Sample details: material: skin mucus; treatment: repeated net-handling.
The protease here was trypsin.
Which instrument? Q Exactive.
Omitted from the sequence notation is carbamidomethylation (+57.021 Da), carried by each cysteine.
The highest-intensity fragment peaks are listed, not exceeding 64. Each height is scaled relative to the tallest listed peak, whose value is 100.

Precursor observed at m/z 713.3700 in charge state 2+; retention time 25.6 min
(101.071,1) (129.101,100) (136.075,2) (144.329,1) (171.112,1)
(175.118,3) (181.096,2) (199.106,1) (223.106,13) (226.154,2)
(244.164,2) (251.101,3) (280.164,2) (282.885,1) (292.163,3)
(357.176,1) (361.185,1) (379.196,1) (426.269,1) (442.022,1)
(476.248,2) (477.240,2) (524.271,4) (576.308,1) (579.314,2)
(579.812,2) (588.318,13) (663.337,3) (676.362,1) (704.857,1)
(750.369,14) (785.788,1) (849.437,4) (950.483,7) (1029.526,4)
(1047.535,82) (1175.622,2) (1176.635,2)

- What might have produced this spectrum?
  SYKPTVSSVSQSR (almost certain, 99%)

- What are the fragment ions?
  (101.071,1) [imm(Q)] (129.101,100) [n/a] (136.075,2) [imm(Y)] (144.329,1) [n/a] (171.112,1) [int PT-CO]
(175.118,3) [y1] (181.096,2) [int PT-H2O] (199.106,1) [int PT] (223.106,13) [a2] (226.154,2) [int KP]
(244.164,2) [n/a] (251.101,3) [b2] (280.164,2) [n/a] (282.885,1) [n/a] (292.163,3) [int YK]
(357.176,1) [n/a] (361.185,1) [b3-H2O] (379.196,1) [b3] (426.269,1) [int KPTV] (442.022,1) [n/a]
(476.248,2) [b4] (477.240,2) [y4] (524.271,4) [y10(2+)] (576.308,1) [y5] (579.314,2) [y11-H2O(2+)]
(579.812,2) [y11-H2O(2+) M+1] (588.318,13) [y11(2+)] (663.337,3) [y6] (676.362,1) [b6] (704.857,1) [parent-NH3(2+)]
(750.369,14) [y7] (785.788,1) [n/a] (849.437,4) [y8] (950.483,7) [y9] (1029.526,4) [y10-H2O]
(1047.535,82) [y10] (1175.622,2) [y11] (1176.635,2) [y11 M+1]

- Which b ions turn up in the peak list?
  b2, b3, b4 and b6.

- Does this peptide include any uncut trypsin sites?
  None present.

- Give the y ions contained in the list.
  y1, y4, y5, y6, y7, y8, y9, y10 and y11.

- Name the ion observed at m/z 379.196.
  Ion b3 is the peak at m/z 379.196: the first 3 residues (SYK), charge 1+.